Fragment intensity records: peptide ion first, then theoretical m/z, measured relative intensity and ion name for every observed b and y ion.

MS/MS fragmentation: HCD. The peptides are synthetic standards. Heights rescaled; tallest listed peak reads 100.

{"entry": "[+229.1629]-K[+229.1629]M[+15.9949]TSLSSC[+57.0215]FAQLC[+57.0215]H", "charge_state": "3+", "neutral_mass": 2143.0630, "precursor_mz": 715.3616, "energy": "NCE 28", "data": {"156.077": [100, "y1"], "294.218": [3, "b1^2+"], "316.107": [40, "y2"], "418.259": [3, "b3^2+"], "429.191": [13, "y3"], "461.775": [3, "b4^2+"], "518.317": [9, "b5^2+"], "557.250": [4, "y4"], "561.833": [6, "b6^2+"], "587.428": [4, "b1"], "605.349": [4, "b7^2+"], "628.287": [2, "y5"], "685.365": [36, "b8^2+"], "758.899": [30, "b9^2+"], "794.417": [44, "b10^2+"], "858.447": [65, "b11^2+"], "914.989": [27, "b12^2+"], "995.004": [20, "b13^2+"], "1109.450": [3, "y9"]}}

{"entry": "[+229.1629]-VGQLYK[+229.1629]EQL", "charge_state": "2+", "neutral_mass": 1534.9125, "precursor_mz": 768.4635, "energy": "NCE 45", "data": {"132.102": [1, "y1"], "260.160": [1, "y2"], "329.239": [46, "b1"], "386.260": [49, "b2"], "514.319": [100, "b3"], "574.366": [5, "b6^2+"], "627.403": [38, "b4"], "638.887": [4, "b7^2+"], "746.461": [14, "y4"], "790.466": [14, "b5"], "909.524": [8, "y5"], "1022.608": [3, "y6"], "1207.688": [2, "y8"]}}

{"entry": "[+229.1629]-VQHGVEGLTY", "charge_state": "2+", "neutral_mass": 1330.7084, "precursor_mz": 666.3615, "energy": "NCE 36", "data": {"182.081": [19, "y1"], "283.129": [22, "y2"], "329.239": [19, "b1"], "375.727": [39, "b5^2+"], "440.248": [41, "b6^2+"], "457.297": [69, "b2"], "468.759": [100, "b7^2+"], "525.301": [4, "b8^2+"], "594.356": [39, "b3"], "651.378": [54, "b4"], "750.446": [20, "b5"], "879.489": [13, "b6"], "936.510": [30, "b7"], "1049.594": [4, "b8"]}}